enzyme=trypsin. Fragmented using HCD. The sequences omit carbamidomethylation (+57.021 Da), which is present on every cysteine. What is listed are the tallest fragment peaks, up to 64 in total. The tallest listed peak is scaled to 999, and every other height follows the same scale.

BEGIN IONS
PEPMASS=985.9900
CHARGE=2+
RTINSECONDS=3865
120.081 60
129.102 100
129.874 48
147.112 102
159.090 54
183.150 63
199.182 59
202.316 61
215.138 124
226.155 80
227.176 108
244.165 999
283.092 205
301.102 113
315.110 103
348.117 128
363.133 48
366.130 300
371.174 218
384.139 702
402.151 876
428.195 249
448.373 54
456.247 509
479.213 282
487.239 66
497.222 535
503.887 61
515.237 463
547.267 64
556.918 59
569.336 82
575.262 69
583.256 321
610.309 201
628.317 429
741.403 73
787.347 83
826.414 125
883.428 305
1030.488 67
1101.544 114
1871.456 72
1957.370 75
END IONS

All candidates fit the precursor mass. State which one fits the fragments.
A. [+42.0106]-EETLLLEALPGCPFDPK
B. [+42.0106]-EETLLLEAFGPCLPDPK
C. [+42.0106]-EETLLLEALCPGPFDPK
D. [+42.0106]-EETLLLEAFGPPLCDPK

B

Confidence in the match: 0.99
Fragment annotation: [(244.165, "y2"), (402.151, "b3"), (384.139, "b3-H2O"), (497.222, "b4-H2O"), (456.247, "y4"), (515.237, "b4"), (628.317, "b5"), (583.256, "PCLPD internal"), (883.428, "y8"), (428.195, "GPCL internal"), (371.174, "PCL internal"), (283.092, "b2-H2O"), (610.309, "b5-H2O"), (826.414, "y7"), (215.138, "TL internal"), (1101.544, "y10"), (301.102, "b2"), (227.176, "LL internal"), (315.110, "GPC internal"), (147.112, "y1"), (129.102, "y1-H2O"), (569.336, "y5"), (226.155, "y2-H2O"), (741.403, "b6"), (1030.488, "y9"), (487.239, "a4"), (120.081, "immonium F"), (199.182, "LL-CO internal")]